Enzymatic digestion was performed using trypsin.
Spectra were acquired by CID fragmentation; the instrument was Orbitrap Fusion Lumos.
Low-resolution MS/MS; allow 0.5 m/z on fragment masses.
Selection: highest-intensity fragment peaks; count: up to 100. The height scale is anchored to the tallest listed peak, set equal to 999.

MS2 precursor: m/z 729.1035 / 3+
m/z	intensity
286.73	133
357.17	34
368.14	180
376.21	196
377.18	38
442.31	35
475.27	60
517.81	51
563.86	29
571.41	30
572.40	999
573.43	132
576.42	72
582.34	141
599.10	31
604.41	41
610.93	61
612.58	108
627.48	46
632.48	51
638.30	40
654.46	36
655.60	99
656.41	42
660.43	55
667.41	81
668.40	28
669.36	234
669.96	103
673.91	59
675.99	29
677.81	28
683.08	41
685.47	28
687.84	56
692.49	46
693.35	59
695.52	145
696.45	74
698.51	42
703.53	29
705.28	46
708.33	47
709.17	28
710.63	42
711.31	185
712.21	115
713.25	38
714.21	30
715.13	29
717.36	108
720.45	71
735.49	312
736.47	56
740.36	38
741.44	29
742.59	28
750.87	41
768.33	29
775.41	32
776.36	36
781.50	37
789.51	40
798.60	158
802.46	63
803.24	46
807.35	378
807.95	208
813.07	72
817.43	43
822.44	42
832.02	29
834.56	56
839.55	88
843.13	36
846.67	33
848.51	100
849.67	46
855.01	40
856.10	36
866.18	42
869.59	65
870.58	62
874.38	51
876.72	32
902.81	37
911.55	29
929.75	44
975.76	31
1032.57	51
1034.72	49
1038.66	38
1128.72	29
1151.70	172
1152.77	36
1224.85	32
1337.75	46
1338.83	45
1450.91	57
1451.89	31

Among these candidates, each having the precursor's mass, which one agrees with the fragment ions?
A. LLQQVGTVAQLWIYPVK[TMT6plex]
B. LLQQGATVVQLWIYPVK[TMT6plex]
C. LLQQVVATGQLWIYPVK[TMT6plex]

A; LLQQVGTVAQLWIYPVK[TMT6plex]. How many b and y ions does each candidate match? 19 for A, 17 for B and 17 for C.

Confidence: 99%
Fragment assignments: 376.21 [y1] | 475.27 [y2] | 572.40 [y3] | 286.73 [y3(2+)] | 735.49 [y4] | 368.14 [y4(2+)] | 848.51 [y5] | 1034.72 [y6] | 673.91 [y9(2+)] | 802.46 [y12(2+)] | 582.34 [b5] | 740.36 [b7] | 839.55 [b8] | 1038.66 [b10] | 1151.70 [b11] | 1337.75 [b12] | 669.36 [b12(2+)] | 1450.91 [b13] | 807.35 [b14(2+)] | 798.60 [b14-H2O(2+)] | 377.18 [y1 isotope] | 573.43 [y3 isotope] | 736.47 [y4 isotope] | 849.67 [y5 isotope] | 1152.77 [b11 isotope] | 1338.83 [b12 isotope] | 1451.89 [b13 isotope]